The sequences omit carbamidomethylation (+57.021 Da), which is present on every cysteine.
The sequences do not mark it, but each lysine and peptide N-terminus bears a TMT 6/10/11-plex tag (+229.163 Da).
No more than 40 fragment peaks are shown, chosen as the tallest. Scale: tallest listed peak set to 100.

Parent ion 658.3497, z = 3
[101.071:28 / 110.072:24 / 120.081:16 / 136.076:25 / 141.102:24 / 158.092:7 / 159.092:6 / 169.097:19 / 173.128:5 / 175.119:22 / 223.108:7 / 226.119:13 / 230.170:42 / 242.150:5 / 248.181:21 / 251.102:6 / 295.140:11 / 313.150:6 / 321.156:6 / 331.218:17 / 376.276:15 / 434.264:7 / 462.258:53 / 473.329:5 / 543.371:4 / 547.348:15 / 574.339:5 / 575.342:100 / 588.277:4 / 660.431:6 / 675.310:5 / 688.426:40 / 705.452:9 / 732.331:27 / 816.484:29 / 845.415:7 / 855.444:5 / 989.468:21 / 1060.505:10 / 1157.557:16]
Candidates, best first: {"TMLLQPAGSLGSYSYR": "99%"}
Chemical formula: C85[13C]4H142N21[15N]O26S
Theoretical neutral mass: 1972.0291 Da
Precursor mass error: -0.9 ppm
Organism: Homo sapiens
Matched peaks: y(1) (175.119) | y(4) (588.277) | y(5) (675.310) | y(6) (732.331) | y(7) (845.415) | y(9) (989.468) | y(10) (1060.505) | y(11) (1157.557) | b(1) (331.218) | b(2) (462.258) | b(3) (575.342) | b(4) (688.426) | b(5) (816.484) | y(1)-NH3 (158.092) | y(2)-NH3 (321.156) | a(2) (434.264) | a(3) (547.348) | a(4) (660.431) | internal PA-CO (141.102) | internal PA (169.097) | internal SY-CO (223.108) | internal QP (226.119) | internal LQ (242.150) | internal SY (251.102) | internal PAGS (313.150) | imm(Q) (101.071) | imm(Y) (136.076) | tag ion (230.170)

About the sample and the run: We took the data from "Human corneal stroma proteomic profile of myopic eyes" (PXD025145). Organism: Homo sapiens. Proteins were subjected to digestion with trypsin. The instrument was Q Exactive, and the fragmentation method was HCD.